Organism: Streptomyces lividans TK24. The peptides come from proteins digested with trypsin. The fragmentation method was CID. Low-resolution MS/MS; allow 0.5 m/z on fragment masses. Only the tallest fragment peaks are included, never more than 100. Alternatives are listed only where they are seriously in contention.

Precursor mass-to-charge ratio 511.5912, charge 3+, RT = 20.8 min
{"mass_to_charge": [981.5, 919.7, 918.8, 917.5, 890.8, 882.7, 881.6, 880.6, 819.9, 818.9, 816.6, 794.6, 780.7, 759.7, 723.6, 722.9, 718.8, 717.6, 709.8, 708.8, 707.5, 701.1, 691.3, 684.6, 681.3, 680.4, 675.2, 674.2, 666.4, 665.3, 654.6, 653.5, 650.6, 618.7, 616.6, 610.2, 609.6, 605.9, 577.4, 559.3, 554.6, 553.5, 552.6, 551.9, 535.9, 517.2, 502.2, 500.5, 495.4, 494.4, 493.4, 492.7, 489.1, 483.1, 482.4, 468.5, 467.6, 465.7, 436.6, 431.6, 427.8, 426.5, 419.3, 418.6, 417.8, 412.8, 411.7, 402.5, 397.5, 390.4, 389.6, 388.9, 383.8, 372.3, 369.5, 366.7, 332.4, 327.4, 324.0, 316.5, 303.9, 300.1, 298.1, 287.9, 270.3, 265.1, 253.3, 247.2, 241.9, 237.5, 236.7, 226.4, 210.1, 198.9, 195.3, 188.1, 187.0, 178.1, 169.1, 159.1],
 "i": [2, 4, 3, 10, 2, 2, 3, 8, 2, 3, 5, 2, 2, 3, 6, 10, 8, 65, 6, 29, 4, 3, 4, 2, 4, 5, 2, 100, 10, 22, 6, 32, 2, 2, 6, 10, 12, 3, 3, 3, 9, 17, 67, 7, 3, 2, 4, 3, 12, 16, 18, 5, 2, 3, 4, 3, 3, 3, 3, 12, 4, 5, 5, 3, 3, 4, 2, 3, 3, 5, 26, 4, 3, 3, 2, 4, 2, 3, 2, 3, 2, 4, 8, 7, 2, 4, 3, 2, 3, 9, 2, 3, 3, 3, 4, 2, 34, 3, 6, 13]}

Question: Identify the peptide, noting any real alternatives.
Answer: VSEDGKTYTYTLR (very strong)

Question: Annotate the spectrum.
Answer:
m/z 159.1: a2 or b3^2+
m/z 187.0: b2
m/z 389.6: y3
m/z 390.4: y3 isotope
m/z 609.6: y10^2+
m/z 653.5: y5
m/z 654.6: y5 isotope
m/z 674.2: y11^2+
m/z 708.8: y12-H2O^2+ or y12-NH3^2+
m/z 717.6: y12^2+ or b7
m/z 816.6: y6
m/z 880.6: b8
m/z 881.6: b8 isotope
m/z 917.5: y7
m/z 981.5: b9

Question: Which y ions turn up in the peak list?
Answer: y3, y5, y6, y7, y10 and y11.

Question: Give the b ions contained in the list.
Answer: b2, b8 and b9.

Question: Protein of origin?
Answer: Oligopeptide-binding lipoprotein (SLIV_11120, A0ABN4DRC7), residues 124 to 136.